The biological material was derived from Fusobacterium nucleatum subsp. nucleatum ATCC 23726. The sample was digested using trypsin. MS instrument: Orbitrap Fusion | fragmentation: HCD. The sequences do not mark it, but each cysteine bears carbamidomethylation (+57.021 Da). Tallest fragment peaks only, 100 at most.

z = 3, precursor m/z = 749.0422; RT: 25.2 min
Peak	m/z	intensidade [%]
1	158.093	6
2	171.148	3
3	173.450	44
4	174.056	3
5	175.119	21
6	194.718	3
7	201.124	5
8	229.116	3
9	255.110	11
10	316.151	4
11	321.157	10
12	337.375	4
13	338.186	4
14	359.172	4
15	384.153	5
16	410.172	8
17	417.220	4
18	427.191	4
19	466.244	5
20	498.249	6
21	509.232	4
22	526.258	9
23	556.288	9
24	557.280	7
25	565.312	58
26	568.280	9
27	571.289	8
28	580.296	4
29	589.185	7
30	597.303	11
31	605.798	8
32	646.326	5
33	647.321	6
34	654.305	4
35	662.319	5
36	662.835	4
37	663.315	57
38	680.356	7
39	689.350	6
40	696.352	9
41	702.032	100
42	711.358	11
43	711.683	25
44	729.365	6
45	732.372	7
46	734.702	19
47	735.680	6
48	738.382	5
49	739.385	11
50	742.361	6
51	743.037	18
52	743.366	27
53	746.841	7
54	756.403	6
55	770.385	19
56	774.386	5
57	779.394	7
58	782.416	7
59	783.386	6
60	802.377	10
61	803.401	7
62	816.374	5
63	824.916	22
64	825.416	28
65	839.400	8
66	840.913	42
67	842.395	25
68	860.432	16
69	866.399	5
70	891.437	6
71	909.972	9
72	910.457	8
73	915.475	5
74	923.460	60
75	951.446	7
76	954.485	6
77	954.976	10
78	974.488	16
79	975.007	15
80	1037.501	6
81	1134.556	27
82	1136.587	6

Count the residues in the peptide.
19 residues.

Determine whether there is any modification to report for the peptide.
The answer is no.

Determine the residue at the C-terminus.
R (arginine).

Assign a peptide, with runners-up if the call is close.
DREVTPAWRPNGSVDVQYR
Confidence in the match: fairly high

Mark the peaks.
923.460 is y8; 565.312 is y4; 663.315 is y5-NH3; 840.913 is b15++; 743.366 is precursor-NH3+++; 1134.556 is y10; 175.119 is y1; 743.037 is precursor-H2O+++; 255.110 is b2-NH3; 321.157 is y2-NH3; 556.288 is b9++; 779.394 is y6; 158.093 is y1-NH3; 1037.501 is y9; 954.485 is b17++; 783.386 is b14++; 466.244 is y3; 662.319 is y5-H2O; 384.153 is b3-NH3; 774.386 is y13++; 338.186 is y2

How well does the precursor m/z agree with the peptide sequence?
+0.5 ppm, based on a calculated m/z of 749.0418.

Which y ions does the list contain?
y1, y2, y3, y4, y6, y8, y9, y10 and y13.